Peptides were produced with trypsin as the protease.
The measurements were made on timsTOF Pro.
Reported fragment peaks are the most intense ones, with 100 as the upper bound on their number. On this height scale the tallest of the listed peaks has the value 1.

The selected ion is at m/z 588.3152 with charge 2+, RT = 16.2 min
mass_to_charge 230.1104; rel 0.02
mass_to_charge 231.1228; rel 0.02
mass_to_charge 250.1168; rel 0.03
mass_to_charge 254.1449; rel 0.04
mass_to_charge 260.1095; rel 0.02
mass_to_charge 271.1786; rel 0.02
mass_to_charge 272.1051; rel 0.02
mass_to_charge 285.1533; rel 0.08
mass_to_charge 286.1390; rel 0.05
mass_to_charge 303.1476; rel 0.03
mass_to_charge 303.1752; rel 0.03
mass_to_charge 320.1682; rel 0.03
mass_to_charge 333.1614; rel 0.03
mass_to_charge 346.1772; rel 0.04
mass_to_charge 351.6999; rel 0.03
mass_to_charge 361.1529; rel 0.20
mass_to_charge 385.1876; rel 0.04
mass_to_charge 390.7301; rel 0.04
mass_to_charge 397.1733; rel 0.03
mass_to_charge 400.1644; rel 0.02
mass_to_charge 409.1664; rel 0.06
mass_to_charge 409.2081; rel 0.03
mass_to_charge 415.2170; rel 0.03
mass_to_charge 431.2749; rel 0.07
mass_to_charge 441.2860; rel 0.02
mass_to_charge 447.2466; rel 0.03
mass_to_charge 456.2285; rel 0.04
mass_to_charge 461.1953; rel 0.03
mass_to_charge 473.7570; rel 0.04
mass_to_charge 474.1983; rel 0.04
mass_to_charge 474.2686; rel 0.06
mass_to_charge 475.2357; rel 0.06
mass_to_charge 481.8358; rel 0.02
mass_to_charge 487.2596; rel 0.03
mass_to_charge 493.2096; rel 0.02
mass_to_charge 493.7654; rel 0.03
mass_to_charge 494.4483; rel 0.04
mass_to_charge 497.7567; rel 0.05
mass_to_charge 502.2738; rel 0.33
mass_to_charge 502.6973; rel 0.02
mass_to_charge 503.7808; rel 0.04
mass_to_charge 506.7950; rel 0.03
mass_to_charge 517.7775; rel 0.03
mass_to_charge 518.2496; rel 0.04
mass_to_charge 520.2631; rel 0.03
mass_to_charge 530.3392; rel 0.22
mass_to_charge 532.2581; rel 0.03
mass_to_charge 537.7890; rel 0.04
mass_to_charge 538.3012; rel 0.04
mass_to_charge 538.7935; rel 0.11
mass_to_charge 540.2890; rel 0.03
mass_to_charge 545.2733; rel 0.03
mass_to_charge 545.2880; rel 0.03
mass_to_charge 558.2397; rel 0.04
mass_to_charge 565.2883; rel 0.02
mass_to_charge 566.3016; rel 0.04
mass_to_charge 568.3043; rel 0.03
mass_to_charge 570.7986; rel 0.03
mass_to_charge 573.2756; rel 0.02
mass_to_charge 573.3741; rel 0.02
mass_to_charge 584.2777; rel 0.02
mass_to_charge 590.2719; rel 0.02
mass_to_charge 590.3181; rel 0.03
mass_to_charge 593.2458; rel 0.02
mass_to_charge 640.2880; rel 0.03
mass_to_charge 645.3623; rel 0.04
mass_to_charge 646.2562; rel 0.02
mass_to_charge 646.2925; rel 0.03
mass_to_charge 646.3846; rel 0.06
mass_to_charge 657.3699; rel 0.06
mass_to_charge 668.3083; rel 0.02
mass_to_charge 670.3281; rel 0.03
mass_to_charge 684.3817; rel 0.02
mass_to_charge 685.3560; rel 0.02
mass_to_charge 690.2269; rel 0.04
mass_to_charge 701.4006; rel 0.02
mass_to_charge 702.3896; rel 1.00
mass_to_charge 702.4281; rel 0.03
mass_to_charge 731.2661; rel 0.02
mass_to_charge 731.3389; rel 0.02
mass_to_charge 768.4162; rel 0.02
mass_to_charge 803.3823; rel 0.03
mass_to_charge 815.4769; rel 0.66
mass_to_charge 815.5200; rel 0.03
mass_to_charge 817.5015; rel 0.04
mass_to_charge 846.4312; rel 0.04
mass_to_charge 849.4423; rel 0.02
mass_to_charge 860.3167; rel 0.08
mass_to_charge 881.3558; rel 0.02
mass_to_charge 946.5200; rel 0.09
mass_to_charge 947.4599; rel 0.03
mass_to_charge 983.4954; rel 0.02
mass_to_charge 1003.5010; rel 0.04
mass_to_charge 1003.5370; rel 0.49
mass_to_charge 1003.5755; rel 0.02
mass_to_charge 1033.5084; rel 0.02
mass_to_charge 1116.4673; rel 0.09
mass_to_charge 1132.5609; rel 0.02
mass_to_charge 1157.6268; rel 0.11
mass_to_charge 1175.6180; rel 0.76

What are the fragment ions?
303.1752 -> y3 | 431.2749 -> y4 | 530.3392 -> y5 | 645.3623 -> y6 | 702.3896 -> y7 | 351.6999 -> y7++ | 815.4769 -> y8 | 946.5200 -> y9 | 473.7570 -> y9++ | 1003.5370 -> y10 | 502.2738 -> y10++ | 537.7890 -> y11++ | 230.1104 -> b3 | 361.1529 -> b4 | 646.2925 -> b7 | 684.3817 -> y7-H2O | 685.3560 -> y7-NH3 | 493.7654 -> y10-NH3++ | 456.2285 -> b5-H2O | 983.4954 -> b11-H2O | 333.1614 -> a4 | 1175.6180 -> prec | 286.1390 -> int(IGD)

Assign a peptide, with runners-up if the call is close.
TAGMIGDVKGAR - 0.99

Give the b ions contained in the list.
b3, b4 and b7.

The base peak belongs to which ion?
Peak m/z 702.3896 -> y7: the last 7 residues (GDVKGAR), charge 1+.

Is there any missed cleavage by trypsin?
The count is 1, after K9.

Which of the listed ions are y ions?
y3, y4, y5, y6, y7, y8, y9, y10 and y11.